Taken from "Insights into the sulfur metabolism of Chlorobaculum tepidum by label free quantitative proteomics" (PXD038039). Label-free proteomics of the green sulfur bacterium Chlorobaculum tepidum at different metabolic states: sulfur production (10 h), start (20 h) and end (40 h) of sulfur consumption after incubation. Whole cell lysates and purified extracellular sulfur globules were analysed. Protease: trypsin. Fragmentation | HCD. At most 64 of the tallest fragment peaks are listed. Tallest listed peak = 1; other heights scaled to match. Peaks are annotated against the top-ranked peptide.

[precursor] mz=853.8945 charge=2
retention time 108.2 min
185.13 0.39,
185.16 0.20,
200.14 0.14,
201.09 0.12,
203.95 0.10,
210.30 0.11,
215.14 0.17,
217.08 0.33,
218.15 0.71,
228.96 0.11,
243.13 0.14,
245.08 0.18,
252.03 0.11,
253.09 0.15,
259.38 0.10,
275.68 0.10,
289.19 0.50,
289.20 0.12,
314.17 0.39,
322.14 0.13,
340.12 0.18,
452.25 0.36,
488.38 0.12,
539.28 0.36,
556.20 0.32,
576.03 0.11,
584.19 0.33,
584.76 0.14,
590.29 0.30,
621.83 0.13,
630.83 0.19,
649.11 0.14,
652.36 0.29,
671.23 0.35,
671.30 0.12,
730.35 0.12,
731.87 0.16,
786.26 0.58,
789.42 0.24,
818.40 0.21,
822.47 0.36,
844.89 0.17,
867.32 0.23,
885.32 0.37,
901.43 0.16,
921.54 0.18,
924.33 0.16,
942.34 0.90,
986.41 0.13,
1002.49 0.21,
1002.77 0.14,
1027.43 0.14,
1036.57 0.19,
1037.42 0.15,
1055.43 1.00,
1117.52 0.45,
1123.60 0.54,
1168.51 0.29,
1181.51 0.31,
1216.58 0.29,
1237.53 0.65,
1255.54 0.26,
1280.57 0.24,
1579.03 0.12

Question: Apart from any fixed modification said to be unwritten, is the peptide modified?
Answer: No.

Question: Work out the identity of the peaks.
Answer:
* 200.14 = y2-18
* 217.08 = a2
* 218.15 = y2
* 245.08 = b2
* 253.09 = int. DH
* 289.19 = y3
* 322.14 = int. SYA
* 340.12 = int. SDH
* 452.25 = y4
* 539.28 = y5
* 556.20 = a5
* 584.19 = b5
* 584.76 = b11^2
* 621.83 = y12-18^2
* 630.83 = y12^2
* 652.36 = y6
* 671.23 = b6
* 731.87 = y14^2
* 786.26 = b7
* 822.47 = y8
* 844.89 = prec-18^2
* 867.32 = b8-18
* 885.32 = b8
* 921.54 = y9
* 924.33 = b9-18
* 942.34 = b9
* 1027.43 = a10
* 1036.57 = y10
* 1037.42 = b10-18
* 1055.43 = b10
* 1123.60 = y11
* 1168.51 = b11
* 1237.53 = b12-18
* 1255.54 = b12

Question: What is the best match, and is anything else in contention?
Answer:
* DESDHSDVGILSYAAK, 99%

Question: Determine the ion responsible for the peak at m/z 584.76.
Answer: m/z: 584.76 | Ion: b11^2 | Description: the first 11 residues (DESDHSDVGIL), charge 2+

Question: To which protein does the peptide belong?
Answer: Delta-aminolevulinic acid dehydratase (hemB, Q8KCJ0), residues 185 to 200.